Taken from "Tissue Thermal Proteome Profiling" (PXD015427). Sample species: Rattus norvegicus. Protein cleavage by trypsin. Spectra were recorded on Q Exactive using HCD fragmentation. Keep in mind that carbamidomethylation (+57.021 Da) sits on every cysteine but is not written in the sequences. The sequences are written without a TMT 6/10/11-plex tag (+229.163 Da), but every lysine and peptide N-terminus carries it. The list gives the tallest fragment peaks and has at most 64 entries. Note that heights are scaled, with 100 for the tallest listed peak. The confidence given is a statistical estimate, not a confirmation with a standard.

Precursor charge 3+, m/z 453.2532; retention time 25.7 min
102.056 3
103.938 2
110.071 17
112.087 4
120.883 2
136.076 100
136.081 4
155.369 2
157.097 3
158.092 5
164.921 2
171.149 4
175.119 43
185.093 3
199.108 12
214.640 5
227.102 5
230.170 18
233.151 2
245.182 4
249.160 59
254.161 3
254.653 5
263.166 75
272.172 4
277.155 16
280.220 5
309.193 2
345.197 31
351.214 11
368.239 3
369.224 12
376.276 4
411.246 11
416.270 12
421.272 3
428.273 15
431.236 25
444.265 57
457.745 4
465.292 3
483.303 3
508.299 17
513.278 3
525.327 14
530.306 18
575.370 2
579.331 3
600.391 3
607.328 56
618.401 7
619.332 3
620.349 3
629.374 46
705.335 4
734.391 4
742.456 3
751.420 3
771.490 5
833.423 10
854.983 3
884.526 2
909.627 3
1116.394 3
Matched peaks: y1 +R at 175.12, y3 +PR at 428.27, y3++ at 214.64, y4 +P at 525.33, y4++ at 263.17, y6 +PE at 751.42, y7++ +Y at 457.75, b1 +D at 345.20, b2 +V at 444.27, b3 +Y at 607.33, b5 +PE at 833.42, y1-NH3 at 158.09, y3-NH3 at 411.25, y4-NH3 at 508.30, y4-NH3++ at 254.65, y6-NH3 at 734.39, a2 at 416.27, a3 at 579.33, internal PE-CO at 199.11, internal PE at 227.10, internal PR at 254.16, internal PPR at 351.21, Imm-E at 102.06, Imm-R-NH3 at 112.09, Imm-Y at 136.08, cleaved tag at 230.17
Call: DVYPEPPRR (firm)
Calculated mass: 1356.7353 Da; Intensity explained: 64%; Bond coverage: 6 of 8; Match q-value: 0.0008; Protein: NADH dehydrogenase [ubiquinone] 1 beta subcomplex subunit 10 (Ndufb10, A6HCX0); Protein's organism: Rattus norvegicus; Observed mass: 1356.738 Da; Order not shown by the fragments: P4-E5, P7-R8